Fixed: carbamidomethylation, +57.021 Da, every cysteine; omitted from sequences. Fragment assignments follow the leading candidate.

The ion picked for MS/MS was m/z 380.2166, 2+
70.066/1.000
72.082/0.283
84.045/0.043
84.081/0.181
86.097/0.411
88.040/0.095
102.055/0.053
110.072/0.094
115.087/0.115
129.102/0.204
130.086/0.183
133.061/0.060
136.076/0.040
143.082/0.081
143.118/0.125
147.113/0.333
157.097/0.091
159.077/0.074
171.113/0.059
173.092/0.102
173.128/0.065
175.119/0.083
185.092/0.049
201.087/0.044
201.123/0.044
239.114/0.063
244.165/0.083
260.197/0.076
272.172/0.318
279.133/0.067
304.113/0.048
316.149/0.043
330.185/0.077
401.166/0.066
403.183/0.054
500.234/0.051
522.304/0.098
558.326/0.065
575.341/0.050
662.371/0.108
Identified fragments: 147.113 -> y1 | 260.197 -> y2 | 575.341 -> y5 | 662.371 -> y6 | 185.092 -> b2 | 401.166 -> b4 | 500.234 -> b5 | 129.102 -> y1-18 | 130.086 -> y1-17 | 157.097 -> a2 | 304.113 -> int. SSE | 316.149 -> int. SEV | 403.183 -> int. SSEV | 70.066 -> immonium P | 72.082 -> immonium V | 84.045 -> immonium E-18 | 84.081 -> immonium K-17 | 86.097 -> immonium L/I | 102.055 -> immonium E
Peptide call: PSSEVIK (likely); SLDPSLK (long shot)
Measured neutral mass: 758.419 Da

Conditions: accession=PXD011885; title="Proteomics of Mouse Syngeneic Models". The sample comes from Mus musculus. Protein digestion was performed with trypsin. Fragmentation was carried out by HCD, with Q Exactive as the instrument.